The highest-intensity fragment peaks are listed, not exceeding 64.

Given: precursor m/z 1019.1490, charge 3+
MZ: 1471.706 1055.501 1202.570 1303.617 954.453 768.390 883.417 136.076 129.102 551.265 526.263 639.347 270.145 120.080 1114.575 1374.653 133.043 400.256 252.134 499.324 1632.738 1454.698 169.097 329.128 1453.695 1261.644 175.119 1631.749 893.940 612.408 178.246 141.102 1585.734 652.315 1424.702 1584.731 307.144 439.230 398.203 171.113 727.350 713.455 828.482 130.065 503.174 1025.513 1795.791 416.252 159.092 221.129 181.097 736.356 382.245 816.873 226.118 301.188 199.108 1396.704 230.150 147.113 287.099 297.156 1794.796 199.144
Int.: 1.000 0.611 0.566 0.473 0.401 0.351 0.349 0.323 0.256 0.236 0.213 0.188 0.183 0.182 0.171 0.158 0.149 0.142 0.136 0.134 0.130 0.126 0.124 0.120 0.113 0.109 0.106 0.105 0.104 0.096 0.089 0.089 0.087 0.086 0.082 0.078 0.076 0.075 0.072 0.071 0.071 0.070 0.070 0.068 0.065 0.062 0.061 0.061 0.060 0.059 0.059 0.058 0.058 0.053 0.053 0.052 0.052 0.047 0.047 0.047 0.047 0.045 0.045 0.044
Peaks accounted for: y1 +R 175.119; y3 +YT 439.230; y4 +S 526.263; y5 +I 639.347; y6 +E 768.390; y7 +D 883.417; y8 +A 954.453; y9 +T 1055.501; y10 +F 1202.570; y11 +T 1303.617; y11^2 652.315; y12 +A 1374.653; y13 +P 1471.706; y13^2 736.356; y14 +C[+57.0215] 1631.749; y15 +Y 1794.796; b3 +ATK 301.188; b4 +V 400.256; b5 +V 499.324; b6 +L 612.408; b7 +T 713.455; b8 +D 828.482; b11 +GND 1114.575; b12 +F 1261.644; b13 +Y 1424.702; b14 +C[+57.0215] 1584.731; y13-H2O 1453.695; y13-H2O^2 727.350; b4-H2O 382.245; a13 1396.704; int(PA-CO) 141.102; int(PA) 169.097; int(VV) 199.144; int(TK) 230.150; int(PAT-H2O) 252.134; int(PAT) 270.145; int(DGN) 287.099; int(C[+57.0215]PA) 329.128; imm(F) 120.080; imm(C(cam)) 133.043; imm(Y) 136.076; y13-H2O+i 1454.698; b14+i 1585.734; y15+i 1795.791
Ranking:
  ATKVVLTDGNDFYC[+57.0215]PATFTADEISYTR	0.99
Monoisotopic mass: 3054.4281 Da
Precursor error: -0.9 ppm
Explained intensity: 82%
Precursor neutral mass: 3054.425 Da
Residues whose order the peaks leave open: A1-K3, G9-D11, Y25-T26

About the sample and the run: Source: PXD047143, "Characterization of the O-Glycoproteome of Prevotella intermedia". Sample species: Prevotella intermedia ATCC 25611 = DSM 20706. Recorded for this sample: strain: ATCC 25611. The sample was digested using trypsin. For these measurements the instrument was Orbitrap Fusion Lumos.